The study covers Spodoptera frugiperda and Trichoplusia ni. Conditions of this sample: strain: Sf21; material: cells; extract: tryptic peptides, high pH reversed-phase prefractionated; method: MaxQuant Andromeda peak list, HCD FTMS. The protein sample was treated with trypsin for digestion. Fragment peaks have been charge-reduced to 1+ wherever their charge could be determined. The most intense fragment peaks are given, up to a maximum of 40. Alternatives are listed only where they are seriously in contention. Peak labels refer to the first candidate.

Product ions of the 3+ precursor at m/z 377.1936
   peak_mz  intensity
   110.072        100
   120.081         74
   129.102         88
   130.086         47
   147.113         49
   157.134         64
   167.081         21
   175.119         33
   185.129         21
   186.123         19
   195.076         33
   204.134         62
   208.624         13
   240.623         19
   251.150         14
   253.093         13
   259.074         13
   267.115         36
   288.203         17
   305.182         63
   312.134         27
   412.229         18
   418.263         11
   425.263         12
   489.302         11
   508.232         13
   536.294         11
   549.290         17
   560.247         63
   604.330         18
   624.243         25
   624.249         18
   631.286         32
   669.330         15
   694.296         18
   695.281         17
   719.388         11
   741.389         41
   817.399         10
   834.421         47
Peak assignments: [(147.113, "y1"), (204.134, "y2"), (305.182, "y3"), (418.263, "y4"), (489.302, "y5"), (604.330, "y6"), (741.389, "y7"), (129.102, "y1-H2O"), (130.086, "y1-NH3"), (186.123, "y2-H2O"), (259.074, "b2-NH3"), (508.232, "b4-H2O"), (624.243, "b5-NH3"), (312.134, "b5-H2O 2+"), (694.296, "b6-H2O"), (695.281, "b6-NH3"), (157.134, "int. AL-CO"), (185.129, "int. AL"), (251.150, "int. IH"), (253.093, "int. HD"), (110.072, "imm. H")]
Assignment: QM(+15.99)IHDALTGK
Reliability: 0.99
Modified residues: oxidation on M2
Chemical formula: C47H80N14O16S
Error: -0.7 ppm
Share of listed intensity explained: 59%
Bond coverage: 7 of 9
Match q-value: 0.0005